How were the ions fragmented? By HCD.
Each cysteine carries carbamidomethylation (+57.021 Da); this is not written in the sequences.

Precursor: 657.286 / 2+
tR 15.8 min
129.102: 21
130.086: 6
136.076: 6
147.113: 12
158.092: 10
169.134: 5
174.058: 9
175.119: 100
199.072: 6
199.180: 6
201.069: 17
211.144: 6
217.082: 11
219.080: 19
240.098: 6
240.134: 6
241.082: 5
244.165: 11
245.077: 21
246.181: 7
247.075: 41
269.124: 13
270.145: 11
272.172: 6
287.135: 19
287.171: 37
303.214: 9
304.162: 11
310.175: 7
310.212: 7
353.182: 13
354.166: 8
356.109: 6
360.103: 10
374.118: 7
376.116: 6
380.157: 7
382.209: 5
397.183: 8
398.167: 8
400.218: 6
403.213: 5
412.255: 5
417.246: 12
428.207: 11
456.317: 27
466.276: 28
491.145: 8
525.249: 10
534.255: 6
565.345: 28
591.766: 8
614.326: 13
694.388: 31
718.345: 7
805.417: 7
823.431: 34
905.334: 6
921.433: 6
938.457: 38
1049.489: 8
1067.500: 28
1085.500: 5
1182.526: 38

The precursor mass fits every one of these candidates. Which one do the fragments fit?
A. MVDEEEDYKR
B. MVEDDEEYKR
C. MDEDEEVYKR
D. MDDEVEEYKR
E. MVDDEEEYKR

C, that is, MDEDEEVYKR. For the b and y ions, the match counts are 5 for A, 5 for B, 14 for C, 10 for D and 5 for E.

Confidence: confident
Ion assignments:
mz,ion
136.076,immonium Y
158.092,y1-NH3
175.119,y1
217.082,DE-CO internal
219.080,a2
245.077,DE internal
247.075,b2
303.214,y2
356.109,EDE-H2O internal
360.103,DED internal
374.118,EDE internal
376.116,b3
403.213,y6-H2O++
466.276,y3
491.145,b4
525.249,y8-H2O++
534.255,y8++
565.345,y4
591.766,y9++
694.388,y5
805.417,y6-H2O
823.431,y6
921.433,y7-NH3
938.457,y7
1049.489,y8-H2O
1067.500,y8
1182.526,y9